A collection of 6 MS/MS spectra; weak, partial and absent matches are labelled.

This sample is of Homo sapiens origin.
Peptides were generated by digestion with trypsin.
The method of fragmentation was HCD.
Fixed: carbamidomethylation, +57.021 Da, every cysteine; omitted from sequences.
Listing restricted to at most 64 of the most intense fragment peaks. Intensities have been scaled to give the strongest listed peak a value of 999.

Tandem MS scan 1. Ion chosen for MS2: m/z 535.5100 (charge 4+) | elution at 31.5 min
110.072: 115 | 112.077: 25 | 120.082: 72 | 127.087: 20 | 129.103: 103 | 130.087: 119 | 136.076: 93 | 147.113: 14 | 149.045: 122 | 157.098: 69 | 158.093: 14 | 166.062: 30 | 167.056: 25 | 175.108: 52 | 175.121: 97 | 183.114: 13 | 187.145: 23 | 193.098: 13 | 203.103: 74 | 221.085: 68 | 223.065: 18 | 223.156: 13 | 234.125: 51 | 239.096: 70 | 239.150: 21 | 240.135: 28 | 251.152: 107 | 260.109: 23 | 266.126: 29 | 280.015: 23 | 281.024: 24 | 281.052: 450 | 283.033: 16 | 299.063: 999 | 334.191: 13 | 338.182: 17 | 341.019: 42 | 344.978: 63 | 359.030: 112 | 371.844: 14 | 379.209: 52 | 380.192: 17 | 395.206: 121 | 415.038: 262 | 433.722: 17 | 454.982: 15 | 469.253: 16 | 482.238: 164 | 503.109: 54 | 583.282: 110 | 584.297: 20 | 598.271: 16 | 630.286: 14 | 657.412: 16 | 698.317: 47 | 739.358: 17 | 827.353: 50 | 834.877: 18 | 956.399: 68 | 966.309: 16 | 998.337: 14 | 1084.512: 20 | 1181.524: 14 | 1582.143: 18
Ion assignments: [(175.121, "y1 +R"), (338.182, "y2 +Y"), (395.206, "y3 +G"), (482.238, "y4 +S"), (583.282, "y5 +T"), (698.317, "y6 +D"), (827.353, "y7 +E"), (956.399, "y8 +E"), (1084.512, "y9 +K"), (203.103, "b2 +TT"), (158.093, "y1-NH3"), (598.271, "y10-NH3++"), (834.877, "y14-NH3++"), (175.108, "a2"), (379.209, "internal IHQ"), (110.072, "imm. H"), (136.076, "imm. Y")]
Match: TTIHQLTMQKEEDTSGYR isolated at M+1
Est. probability: 0.75
Other contenders: TTIHQ(deam)LTMQKEEDTSGYR [0.10]; TTIHQLTMQ(deam)KEEDTSGYR [0.05]
Protein match: Desmoplakin (DSP, P15924)

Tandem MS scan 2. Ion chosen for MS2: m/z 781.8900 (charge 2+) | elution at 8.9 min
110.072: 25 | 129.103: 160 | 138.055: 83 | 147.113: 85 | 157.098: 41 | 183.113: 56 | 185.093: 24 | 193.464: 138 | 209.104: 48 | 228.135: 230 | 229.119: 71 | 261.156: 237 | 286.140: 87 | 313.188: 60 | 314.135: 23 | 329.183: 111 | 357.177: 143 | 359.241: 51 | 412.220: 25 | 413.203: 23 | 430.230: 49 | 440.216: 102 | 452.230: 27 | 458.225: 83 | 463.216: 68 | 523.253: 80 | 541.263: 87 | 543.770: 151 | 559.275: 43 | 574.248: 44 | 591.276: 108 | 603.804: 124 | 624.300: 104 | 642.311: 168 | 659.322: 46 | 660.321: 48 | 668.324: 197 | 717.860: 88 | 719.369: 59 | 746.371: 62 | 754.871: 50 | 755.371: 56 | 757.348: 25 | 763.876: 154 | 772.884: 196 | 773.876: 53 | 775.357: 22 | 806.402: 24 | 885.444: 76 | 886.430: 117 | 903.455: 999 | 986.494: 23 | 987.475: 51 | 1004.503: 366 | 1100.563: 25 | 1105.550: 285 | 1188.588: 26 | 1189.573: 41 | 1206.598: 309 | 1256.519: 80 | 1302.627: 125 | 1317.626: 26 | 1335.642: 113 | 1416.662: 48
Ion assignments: [(147.113, "y1 +K"), (261.156, "y2 +N"), (463.216, "y4 +SN(deam)"), (591.276, "y5 +Q"), (719.369, "y6 +K"), (806.402, "y7 +S"), (903.455, "y8 +P"), (452.230, "y8++"), (1004.503, "y9 +T"), (1105.550, "y10 +T"), (1206.598, "y11 +T"), (603.804, "y11++"), (1335.642, "y12 +E"), (668.324, "y12++"), (717.860, "y13++ +V"), (746.371, "y14++ +G"), (228.135, "b3 +AGV"), (357.177, "b4 +E"), (458.225, "b5 +T"), (559.275, "b6 +T"), (660.321, "b7 +T"), (1100.563, "b11"), (1302.627, "b13 +SN(deam)"), (1416.662, "b14 +N"), (129.103, "y1-H2O"), (574.248, "y5-NH3"), (885.444, "y8-H2O"), (886.430, "y8-NH3"), (986.494, "y9-H2O"), (987.475, "y9-NH3"), (1188.588, "y11-H2O"), (1189.573, "y11-NH3"), (1317.626, "y12-H2O"), (659.322, "y12-H2O++"), (440.216, "b5-H2O"), (541.263, "b6-H2O"), (642.311, "b7-H2O"), (329.183, "a4"), (430.230, "a5"), (772.884, "parent-H2O++"), (157.098, "internal GV"), (185.093, "internal PS"), (229.119, "internal VE"), (286.140, "internal GVE"), (313.188, "internal PSK")]
Match: AGVETTTPSKQSN(deam)NK
Est. probability: 0.98
Other contenders: none
Share of listed intensity explained: 82%

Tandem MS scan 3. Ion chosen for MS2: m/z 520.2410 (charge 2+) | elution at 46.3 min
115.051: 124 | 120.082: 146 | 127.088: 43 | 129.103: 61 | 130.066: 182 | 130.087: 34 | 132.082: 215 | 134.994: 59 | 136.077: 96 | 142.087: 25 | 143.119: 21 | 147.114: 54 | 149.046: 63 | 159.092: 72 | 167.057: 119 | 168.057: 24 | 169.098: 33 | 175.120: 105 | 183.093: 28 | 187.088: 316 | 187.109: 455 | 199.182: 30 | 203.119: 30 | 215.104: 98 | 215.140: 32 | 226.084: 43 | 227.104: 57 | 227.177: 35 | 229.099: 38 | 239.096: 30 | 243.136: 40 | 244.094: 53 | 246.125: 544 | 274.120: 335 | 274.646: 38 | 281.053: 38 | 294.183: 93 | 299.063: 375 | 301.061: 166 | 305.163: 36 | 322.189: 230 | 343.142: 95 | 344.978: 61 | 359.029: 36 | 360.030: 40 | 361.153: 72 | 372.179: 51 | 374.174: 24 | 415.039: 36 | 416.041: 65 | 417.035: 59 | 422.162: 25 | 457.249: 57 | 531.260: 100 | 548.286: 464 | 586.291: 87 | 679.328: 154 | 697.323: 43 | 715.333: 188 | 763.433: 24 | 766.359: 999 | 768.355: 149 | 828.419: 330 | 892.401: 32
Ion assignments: [(175.120, "y1 +R"), (322.189, "y2 +F"), (548.286, "y4 +PE"), (274.646, "y4++"), (679.328, "y5 +M"), (766.359, "y6 +S"), (274.120, "b2 +SW"), (361.153, "b3 +S"), (305.163, "y2-NH3"), (531.260, "y4-NH3"), (343.142, "b3-H2O"), (246.125, "a2"), (227.104, "internal PE"), (374.174, "internal PEF"), (120.082, "imm. F"), (159.092, "imm. W")]
Match: SWSMPEFR
Est. probability: 0.98
Other contenders: none
Share of listed intensity explained: 44%; Protein match: Protein RD3 (RD3, Q7Z3Z2)

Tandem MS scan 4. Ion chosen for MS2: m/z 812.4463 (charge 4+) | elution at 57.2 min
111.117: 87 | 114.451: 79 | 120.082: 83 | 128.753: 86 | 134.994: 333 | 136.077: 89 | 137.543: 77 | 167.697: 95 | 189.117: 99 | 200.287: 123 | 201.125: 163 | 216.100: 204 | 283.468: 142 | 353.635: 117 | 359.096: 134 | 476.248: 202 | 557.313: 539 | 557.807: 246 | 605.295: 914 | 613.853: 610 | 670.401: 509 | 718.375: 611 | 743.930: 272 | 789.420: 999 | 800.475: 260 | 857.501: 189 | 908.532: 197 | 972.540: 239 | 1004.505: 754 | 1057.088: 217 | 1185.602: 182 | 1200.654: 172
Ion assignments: [(476.248, "y4"), (605.295, "y5 +E"), (718.375, "y6 +L"), (789.420, "y7 +A"), (1004.505, "y9 +SQ"), (557.313, "b10++"), (613.853, "b11++ +L"), (670.401, "b12++ +I"), (743.930, "b13++ +F"), (800.475, "b14++ +L"), (857.501, "b15++ +N"), (972.540, "b17++ +TE"), (1057.088, "b19-NH3++"), (201.125, "internal SL"), (216.100, "internal NT"), (120.082, "imm. F")]
Match: KVRDLGMVVDLIFLNTEVSLSQALEDVSR
Est. probability: 0.90
Other contenders: none
Share of listed intensity explained: 75%; Protein match: Nuclear receptor coactivator 5 (NCOA5, Q9HCD5)

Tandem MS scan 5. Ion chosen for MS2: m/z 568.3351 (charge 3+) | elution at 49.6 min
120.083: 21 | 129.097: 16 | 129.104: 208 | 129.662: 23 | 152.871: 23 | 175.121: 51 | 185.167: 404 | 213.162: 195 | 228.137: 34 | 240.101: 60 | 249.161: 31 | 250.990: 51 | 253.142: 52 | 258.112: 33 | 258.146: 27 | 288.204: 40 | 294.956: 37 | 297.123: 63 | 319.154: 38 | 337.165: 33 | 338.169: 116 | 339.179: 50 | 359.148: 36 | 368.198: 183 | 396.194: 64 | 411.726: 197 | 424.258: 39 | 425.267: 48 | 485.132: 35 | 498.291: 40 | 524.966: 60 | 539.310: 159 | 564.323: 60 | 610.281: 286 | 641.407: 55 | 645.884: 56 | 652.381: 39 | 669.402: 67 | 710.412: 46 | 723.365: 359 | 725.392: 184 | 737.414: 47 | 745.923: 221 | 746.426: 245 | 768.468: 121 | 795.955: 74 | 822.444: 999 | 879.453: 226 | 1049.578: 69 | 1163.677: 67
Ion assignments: [(175.121, "y1 +R"), (288.204, "y2 +I"), (425.267, "y3 +H"), (539.310, "y4 +N"), (725.392, "y5 +W"), (822.444, "y6 +P"), (411.726, "y6++"), (1049.578, "y8 +NI"), (645.884, "y10++ +KL"), (710.412, "y11++ +E"), (745.923, "y12++ +A"), (213.162, "b2 +LV"), (768.468, "b7"), (737.414, "y12-NH3++"), (185.167, "a2"), (228.137, "internal LN"), (258.146, "internal EK"), (746.426, "y12++ M+1")]
Match: LVAEKLNIPWNHIR
Est. probability: 0.99
Other contenders: none
Share of listed intensity explained: 55%; Protein match: L-aminoadipate-semialdehyde dehydrogenase-phosphopantetheinyl transferase (AASDHPPT, Q9NRN7)

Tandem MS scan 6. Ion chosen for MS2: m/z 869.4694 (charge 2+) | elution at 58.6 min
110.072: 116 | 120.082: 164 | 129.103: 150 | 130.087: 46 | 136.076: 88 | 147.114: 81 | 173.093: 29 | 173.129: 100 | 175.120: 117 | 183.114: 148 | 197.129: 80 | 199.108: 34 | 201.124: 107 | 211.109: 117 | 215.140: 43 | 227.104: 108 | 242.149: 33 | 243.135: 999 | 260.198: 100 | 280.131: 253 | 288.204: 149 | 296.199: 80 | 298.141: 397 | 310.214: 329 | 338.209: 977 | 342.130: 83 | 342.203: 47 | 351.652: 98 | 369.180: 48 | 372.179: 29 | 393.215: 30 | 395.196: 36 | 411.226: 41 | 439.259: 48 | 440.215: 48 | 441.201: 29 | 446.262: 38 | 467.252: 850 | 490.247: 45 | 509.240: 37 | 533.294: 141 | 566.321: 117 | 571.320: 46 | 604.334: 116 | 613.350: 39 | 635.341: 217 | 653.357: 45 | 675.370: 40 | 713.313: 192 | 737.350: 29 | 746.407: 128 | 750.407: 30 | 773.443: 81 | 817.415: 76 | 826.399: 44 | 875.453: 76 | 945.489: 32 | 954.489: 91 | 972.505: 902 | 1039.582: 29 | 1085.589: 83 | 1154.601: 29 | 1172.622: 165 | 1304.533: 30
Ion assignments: [(147.114, "y1 +K"), (260.198, "y2 +L"), (446.262, "y4 +AD"), (533.294, "y5 +S"), (604.334, "y6 +A"), (675.370, "y7 +A"), (746.407, "y8 +A"), (875.453, "y9 +E"), (972.505, "y10 +P"), (1085.589, "y11 +L"), (1172.622, "y12 +S"), (338.209, "b3 +(pyro)-QII"), (467.252, "b4 +E"), (566.321, "b5 +V"), (653.357, "b6 +S"), (129.103, "y1-H2O"), (130.087, "y1-NH3"), (954.489, "y10-H2O"), (1154.601, "y12-H2O"), (635.341, "b6-H2O"), (197.129, "a2"), (310.214, "a3"), (439.259, "a4"), (173.129, "internal SL-CO"), (183.114, "internal SL-H2O"), (199.108, "internal PE-CO"), (201.124, "internal SL"), (215.140, "internal IE-CO"), (227.104, "internal PE"), (243.135, "internal IE"), (280.131, "internal PEA-H2O"), (298.141, "internal PEA"), (342.203, "internal IEV"), (369.180, "internal PEAA"), (411.226, "internal LPEA"), (440.215, "internal PEAAA")]
Match: (pyro)-QIIEVSLPEAAASADLK
Est. probability: 0.99
Other contenders: none
Share of listed intensity explained: 79%; Protein match: TRPM8 channel-associated factor 1 (TCAF1, Q9Y4C2)